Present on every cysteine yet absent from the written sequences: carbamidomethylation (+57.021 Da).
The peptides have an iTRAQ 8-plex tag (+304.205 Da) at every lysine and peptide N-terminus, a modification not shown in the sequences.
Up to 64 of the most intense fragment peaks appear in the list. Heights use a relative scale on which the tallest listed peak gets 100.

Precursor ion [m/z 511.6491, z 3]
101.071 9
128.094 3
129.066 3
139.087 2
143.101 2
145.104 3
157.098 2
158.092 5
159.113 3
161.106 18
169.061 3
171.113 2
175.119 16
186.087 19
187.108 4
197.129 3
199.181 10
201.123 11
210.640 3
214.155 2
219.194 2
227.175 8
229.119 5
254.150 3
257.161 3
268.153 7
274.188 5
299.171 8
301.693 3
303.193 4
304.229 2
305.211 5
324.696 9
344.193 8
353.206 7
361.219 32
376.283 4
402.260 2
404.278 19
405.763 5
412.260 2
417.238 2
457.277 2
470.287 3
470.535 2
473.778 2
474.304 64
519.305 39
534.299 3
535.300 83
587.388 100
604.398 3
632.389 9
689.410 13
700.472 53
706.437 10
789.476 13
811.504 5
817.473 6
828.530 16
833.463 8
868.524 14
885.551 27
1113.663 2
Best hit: TEIGLLTGLRR, 80%; anything else, 20%
Annotation: 158.092 -> y1-NH3, 175.119 -> y1, 301.693 -> y5++, 305.211 -> tag ion, 405.763 -> y7-H2O++, 535.300 -> b2, 811.504 -> y7-NH3, 828.530 -> y7, 868.524 -> y8-NH3, 885.551 -> y8

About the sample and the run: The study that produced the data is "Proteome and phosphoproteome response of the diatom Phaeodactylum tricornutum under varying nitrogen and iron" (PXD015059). Source organism: Phaeodactylum tricornutum. Sample conditions: material: cells. The enzyme used for digestion was trypsin. The peptides were measured on LTQ Orbitrap Velos.